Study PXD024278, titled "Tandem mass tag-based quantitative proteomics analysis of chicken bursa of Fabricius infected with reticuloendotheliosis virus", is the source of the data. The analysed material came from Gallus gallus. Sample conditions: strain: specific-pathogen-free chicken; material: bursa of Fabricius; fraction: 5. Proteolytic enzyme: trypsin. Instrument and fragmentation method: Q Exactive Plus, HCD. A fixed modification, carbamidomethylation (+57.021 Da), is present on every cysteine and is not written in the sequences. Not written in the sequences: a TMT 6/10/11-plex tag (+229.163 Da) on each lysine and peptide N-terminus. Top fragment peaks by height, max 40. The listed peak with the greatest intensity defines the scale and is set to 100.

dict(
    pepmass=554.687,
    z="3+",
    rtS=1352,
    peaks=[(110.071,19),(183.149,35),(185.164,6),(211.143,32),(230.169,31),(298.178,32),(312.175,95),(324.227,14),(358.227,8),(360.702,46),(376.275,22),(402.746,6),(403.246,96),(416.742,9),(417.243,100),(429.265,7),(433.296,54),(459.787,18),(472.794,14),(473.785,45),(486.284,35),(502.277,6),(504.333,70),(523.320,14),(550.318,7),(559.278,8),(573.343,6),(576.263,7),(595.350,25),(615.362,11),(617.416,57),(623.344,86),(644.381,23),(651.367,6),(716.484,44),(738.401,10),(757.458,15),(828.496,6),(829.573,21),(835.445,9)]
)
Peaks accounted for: imm. H at 110.071; PL-CO internal at 183.149; PL internal at 211.143; tag ion at 230.169; b4++ at 312.175; PLI internal at 324.227; b1+ at 358.227; b5++ at 360.702; y1+ at 376.275; b6++ at 417.243; b2+ at 429.265; y2+ at 433.296; b7++ at 473.785; b3+ at 486.284; y3+ at 504.333; b8++ at 523.320; a4+ at 595.350; y4+ at 617.416; b4+ at 623.344; y5+ at 716.484; y6+ at 829.573
Possible identities:
#1 QAGHPLIVLAGK (confidence 0.99)
Calculated monoisotopic mass: 1661.0394 Da
Backbone bonds with an ion: 11 of 11
Source protein: Cytoplasmic aconitate hydratase (ACO1, Q90875)
Position in protein: 761-772
Organism: Gallus gallus
Order taken from the database: none